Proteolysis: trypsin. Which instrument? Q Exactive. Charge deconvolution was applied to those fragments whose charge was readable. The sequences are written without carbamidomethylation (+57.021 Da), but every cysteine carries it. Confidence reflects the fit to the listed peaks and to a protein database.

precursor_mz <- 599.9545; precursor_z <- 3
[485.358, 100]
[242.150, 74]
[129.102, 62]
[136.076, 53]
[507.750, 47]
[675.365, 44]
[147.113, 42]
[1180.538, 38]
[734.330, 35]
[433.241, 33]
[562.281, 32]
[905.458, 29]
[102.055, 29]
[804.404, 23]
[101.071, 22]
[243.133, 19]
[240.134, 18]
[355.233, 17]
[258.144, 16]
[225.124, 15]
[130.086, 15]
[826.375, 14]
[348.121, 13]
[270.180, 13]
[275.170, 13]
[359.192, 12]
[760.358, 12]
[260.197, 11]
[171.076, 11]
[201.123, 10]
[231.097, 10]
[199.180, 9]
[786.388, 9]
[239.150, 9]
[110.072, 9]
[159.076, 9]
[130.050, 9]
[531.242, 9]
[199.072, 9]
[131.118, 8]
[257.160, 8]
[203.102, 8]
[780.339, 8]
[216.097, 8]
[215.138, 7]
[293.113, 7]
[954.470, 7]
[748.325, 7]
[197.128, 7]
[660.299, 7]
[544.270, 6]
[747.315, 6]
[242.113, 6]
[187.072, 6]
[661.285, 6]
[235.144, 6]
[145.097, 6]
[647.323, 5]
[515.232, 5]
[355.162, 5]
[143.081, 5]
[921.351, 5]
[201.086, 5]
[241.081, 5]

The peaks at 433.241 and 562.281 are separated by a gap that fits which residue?
The gap equals 129.040 and corresponds to glutamate (E), which has a residue mass of 129.043.

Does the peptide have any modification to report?
No, nothing to report.

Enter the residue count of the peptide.
Number of residues: 15.

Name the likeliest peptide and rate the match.
1. QKYEESQTELESAQK [99%]

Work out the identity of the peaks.
a1	101.071
immonium E	102.055
y1-H2O	129.102
y1-NH3	130.086
immonium Y	136.076
y1	147.113
b2-H2O	239.150
b2-NH3	240.134
b2	257.160
y2-NH3	258.144
y2	275.170
y4	433.241
y5-H2O	544.270
y5	562.281
b5-H2O	660.299
b5-NH3	661.285
y6	675.365
y7-H2O	786.388
y7	804.404
b14^2	826.375
y8	905.458

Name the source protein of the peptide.
Slow myosin heavy chain 2 (smyhc2, B6IDE1), residues 1461 to 1475 (shared; other genes: 1).